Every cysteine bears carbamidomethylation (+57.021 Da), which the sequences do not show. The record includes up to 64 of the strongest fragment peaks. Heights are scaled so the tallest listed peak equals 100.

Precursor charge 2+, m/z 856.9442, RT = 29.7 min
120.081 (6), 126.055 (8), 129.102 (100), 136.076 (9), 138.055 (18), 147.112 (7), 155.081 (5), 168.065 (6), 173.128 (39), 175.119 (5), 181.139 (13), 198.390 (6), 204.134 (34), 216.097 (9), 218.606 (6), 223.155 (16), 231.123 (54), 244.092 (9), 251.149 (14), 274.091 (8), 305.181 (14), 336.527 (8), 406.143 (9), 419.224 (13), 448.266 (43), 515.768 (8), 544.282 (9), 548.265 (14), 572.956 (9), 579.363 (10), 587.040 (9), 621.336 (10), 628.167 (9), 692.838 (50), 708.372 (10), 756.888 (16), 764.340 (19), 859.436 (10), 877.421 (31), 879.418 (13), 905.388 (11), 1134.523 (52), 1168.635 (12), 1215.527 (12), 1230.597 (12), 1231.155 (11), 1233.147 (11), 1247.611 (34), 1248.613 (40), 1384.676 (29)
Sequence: TVKHIDAALSEENTGK
Reliability: 0.99
Could also be: none in contention
PTMs: none
Formula: C72H121N21O27
Monoisotopic mass: 1711.8741 Da
Error: -0.1 ppm
Explained intensity: 67%
Cleavages seen: 11 of 15
Source protein: Interstitial collagenase (MMP1, P03956)
Protein positions: 373-388
Taxon: Homo sapiens
Neutral mass: 1711.874 Da
Identified fragments:
129.102 → y1-H2O
1134.523 → y11
692.838 → y13++
448.266 → b4-H2O
1248.613 → y12 iso1
173.128 → a2
204.134 → y2
1247.611 → y12
877.421 → y8
1384.676 → y13
764.340 → y7
223.155 → internal-HI-CO
756.888 → y14++
548.265 → y5
305.181 → y3
251.149 → internal-HI
419.224 → y4
1230.597 → y12-NH3
579.363 → b5
216.097 → internal-NT
244.092 → internal-EN
147.112 → y1

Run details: Species of origin: Homo sapiens. Sample details: strain: MDA-MB-231; material: conditioned medium (secretome); method: SILAC, Q Exactive. Proteolysis: trypsin. Fragmented by HCD.